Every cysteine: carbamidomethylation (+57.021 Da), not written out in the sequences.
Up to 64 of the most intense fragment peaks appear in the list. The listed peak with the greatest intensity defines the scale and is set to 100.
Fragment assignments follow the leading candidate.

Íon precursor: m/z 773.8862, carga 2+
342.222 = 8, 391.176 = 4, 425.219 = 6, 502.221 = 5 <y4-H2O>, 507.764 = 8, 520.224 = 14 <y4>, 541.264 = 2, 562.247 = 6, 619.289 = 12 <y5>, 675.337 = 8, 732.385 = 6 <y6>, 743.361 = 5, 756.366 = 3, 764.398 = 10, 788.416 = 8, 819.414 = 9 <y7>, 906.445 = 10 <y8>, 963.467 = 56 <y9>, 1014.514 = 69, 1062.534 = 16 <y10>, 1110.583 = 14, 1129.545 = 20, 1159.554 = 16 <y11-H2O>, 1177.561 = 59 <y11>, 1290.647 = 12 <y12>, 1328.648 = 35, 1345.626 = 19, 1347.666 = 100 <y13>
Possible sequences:
1) AQGLS(+27.99)VGSSLVEEDK | 90%
Formula: C64H107N17O27
Monoisotopic mass: 1545.7522 Da
Mass error: +3.6 ppm
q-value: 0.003
Residues the ladder does not order: A1-Q2, E12-K15

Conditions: Sample source (organism): Arabidopsis thaliana. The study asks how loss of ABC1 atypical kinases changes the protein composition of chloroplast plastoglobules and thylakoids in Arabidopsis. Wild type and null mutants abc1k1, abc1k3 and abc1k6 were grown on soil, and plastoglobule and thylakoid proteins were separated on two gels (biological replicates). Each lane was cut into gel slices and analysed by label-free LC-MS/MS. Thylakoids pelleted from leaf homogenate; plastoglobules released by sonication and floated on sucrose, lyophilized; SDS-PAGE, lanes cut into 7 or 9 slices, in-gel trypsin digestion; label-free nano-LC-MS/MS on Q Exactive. Sample details: strain: Col-0; time: 2.5 weeks growth; medium: soil, 16 hour photoperiod. Proteins were subjected to digestion with trypsin. Acquired on Q Exactive.